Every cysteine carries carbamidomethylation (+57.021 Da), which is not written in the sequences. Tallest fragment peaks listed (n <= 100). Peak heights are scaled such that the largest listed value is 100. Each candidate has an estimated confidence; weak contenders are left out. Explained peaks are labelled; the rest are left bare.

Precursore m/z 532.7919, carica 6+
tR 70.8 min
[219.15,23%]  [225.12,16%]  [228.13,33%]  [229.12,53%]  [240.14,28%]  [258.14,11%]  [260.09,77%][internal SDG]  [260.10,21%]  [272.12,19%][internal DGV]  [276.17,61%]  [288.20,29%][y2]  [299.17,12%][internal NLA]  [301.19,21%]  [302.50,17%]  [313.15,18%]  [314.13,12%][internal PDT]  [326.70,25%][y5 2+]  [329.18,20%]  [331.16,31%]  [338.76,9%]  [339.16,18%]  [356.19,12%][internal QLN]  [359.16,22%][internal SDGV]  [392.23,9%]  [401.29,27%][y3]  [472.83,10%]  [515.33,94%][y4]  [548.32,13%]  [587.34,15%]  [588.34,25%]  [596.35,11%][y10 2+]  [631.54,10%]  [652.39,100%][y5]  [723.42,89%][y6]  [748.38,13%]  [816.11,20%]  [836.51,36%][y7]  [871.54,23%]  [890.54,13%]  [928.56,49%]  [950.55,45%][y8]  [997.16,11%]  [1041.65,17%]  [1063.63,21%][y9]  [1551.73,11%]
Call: LSDGVFKPDTFHGLKNLMQLNLAHNILR, probability 90%
Modifications: none | Elemental formula: C144H231N41O39S | Intensity explained: 50% | Bonds covered: 9 of 27 | Protein match: Prolargin (PRELP, P51888) | Precursor neutral mass: 3190.708 Da
Likely also present: DIASGLIGPLIICKK (3+, m/z 533.32): b2 = 229.12; y4 = 548.32; y7 = 871.54; y8 = 928.56; y9 = 1041.65

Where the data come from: The sample is from Homo sapiens. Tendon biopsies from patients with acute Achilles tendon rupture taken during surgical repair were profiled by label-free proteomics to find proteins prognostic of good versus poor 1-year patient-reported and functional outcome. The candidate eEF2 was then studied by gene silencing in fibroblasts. The enzyme used for digestion was trypsin. Fragmentation was carried out by HCD.